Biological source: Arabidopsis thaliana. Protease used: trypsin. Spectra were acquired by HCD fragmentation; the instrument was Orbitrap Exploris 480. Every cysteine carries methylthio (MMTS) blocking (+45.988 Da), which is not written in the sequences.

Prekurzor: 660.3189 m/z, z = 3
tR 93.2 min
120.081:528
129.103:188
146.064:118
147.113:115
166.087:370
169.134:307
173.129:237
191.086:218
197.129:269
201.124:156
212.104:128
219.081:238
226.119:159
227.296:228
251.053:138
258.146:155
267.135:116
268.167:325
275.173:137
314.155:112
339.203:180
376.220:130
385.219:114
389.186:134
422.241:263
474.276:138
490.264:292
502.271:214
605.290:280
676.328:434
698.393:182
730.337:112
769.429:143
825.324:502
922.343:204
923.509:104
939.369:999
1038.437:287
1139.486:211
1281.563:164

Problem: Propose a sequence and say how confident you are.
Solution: {"MSLGLPVAATVNCADNTGAK": 0.99}

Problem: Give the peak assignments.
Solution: 129.103 [y1-H2O], 147.113 [y1], 169.134 [PV-CO internal], 191.086 [a2], 197.129 [PV internal], 201.124 [y2-NH3], 219.081 [b2], 258.146 [y3-NH3], 268.167 [GLP internal], 275.173 [y3], 314.155 [b3-H2O], 339.203 [PVAA internal], 376.220 [y4], 389.186 [b4], 474.276 [a5], 490.264 [y5], 502.271 [b5], 605.290 [y6], 676.328 [y7], 698.393 [b7], 730.337 [y15-H2O++], 769.429 [b8], 825.324 [y8], 922.343 [y9-NH3], 923.509 [b10-H2O], 939.369 [y9], 1038.437 [y10], 1139.486 [y11], 1281.563 [y13]

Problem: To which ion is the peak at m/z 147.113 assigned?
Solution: The ion y1 accounts for m/z 147.113: the last residue (K), charge 1+.